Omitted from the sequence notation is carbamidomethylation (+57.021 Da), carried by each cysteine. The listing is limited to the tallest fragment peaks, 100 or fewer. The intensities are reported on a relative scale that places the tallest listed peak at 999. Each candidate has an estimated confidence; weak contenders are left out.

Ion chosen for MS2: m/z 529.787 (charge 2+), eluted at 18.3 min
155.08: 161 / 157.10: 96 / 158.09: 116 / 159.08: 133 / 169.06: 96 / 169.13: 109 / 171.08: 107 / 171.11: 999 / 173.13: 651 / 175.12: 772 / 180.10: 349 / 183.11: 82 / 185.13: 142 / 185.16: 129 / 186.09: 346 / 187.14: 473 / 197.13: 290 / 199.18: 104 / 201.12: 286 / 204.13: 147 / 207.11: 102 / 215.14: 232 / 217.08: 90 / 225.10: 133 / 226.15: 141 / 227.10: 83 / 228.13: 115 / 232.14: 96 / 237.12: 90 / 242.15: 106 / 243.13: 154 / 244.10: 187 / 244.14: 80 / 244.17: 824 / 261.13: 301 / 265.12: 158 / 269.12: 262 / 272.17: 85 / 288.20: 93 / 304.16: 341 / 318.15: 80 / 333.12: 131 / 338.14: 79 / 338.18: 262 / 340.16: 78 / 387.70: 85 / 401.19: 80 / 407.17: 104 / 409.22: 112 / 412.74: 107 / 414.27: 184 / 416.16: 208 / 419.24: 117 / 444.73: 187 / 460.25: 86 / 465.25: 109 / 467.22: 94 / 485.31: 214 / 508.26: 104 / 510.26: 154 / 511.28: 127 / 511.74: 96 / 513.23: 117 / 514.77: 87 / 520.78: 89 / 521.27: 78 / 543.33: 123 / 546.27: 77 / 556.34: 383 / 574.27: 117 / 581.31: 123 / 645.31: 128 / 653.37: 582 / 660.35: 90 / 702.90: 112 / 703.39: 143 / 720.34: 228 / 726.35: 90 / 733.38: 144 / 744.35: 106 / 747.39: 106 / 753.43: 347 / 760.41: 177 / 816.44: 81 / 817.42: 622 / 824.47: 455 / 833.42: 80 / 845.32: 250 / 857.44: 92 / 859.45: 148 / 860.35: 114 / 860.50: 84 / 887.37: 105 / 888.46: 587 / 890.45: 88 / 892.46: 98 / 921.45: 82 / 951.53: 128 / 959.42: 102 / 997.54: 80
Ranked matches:
  GIAGGMSAGLPK (0.99)
Molecular formula: C45H79N13O14S; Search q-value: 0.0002; Order not fixed by the main ion series: G1-I2, M6-S7, G9-L10, P11-K12
Fragment ions: 244.17 = y2, 414.27 = y4, 485.31 = y5, 703.39 = y7, 760.41 = y8, 817.42 = y9, 409.22 = y9++, 888.46 = y10, 444.73 = y10++, 171.11 = b2, 242.15 = b3, 574.27 = b7, 226.15 = y2-H2O, 338.18 = b5-H2O, 546.27 = a7, 520.78 = precursor-H2O++, 521.27 = precursor-NH3++, 186.09 = internal AGG, 333.12 = internal GGMS

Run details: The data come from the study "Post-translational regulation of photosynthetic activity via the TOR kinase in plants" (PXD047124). Source species: Nicotiana benthamiana. Sample details: material: leaf; treatment: biotin labelling; time: 30 min; extract: streptavidin enrichment of biotinylated proteins. Proteins were digested with trypsin. Spectra were recorded on Q Exactive using HCD fragmentation.